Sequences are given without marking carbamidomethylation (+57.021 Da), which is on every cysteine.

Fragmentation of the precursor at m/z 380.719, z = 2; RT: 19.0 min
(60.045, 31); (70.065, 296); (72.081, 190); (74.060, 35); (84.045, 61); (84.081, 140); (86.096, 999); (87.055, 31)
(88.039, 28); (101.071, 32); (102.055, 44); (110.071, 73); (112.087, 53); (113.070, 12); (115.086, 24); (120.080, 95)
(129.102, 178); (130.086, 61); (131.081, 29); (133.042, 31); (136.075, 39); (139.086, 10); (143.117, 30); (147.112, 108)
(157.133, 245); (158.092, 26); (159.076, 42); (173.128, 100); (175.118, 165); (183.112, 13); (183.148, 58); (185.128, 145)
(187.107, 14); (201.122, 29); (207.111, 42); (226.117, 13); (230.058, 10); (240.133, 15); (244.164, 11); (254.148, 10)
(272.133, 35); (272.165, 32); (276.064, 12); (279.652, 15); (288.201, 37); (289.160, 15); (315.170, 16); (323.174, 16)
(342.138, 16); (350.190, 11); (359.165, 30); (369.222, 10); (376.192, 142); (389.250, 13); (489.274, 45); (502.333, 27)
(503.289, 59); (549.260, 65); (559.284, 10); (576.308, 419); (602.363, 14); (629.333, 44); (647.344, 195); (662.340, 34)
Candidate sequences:
#1 LASISNR, very strong
Mods: none; Source protein: KCTD8_12_16 (MEDL_44680, A0A8S3TDT5); Location: 112-118; Organism: Mytilus edulis; Measured neutral mass: 759.423 Da; Order not fixed by the main ion series: none
Labelled peaks:
m/z 86.10: imm(L/I)
m/z 576.31: y5
m/z 157.13: a2
m/z 647.34: y6
m/z 175.12: y1
m/z 185.13: b2
m/z 376.19: y3
m/z 173.13: int. SI-CO
m/z 112.09: imm(R-NH3)
m/z 489.27: y4
m/z 629.33: y6-H2O
m/z 159.08: int. AS
m/z 272.13: y2-NH3
m/z 87.06: imm(N)
m/z 60.05: imm(S)
m/z 359.17: y3-NH3
m/z 201.12: int. SI
m/z 131.08: int. AS-CO
m/z 158.09: y1-NH3
m/z 315.17: y6-H2O(2+)
m/z 289.16: y2
m/z 279.65: y5-H2O(2+)
m/z 183.11: int. SI-H2O
m/z 244.16: a3
m/z 559.28: y5-NH3
m/z 254.15: b3-H2O

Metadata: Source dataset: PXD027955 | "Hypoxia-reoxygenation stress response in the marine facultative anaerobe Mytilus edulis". Taxon: Mytilus edulis. Sample details: material: digestive gland mitochondria; extract: phosphoprotein enrichment; treatment: normoxic control. Digested with trypsin. The experiment used Q Exactive as its mass spectrometer.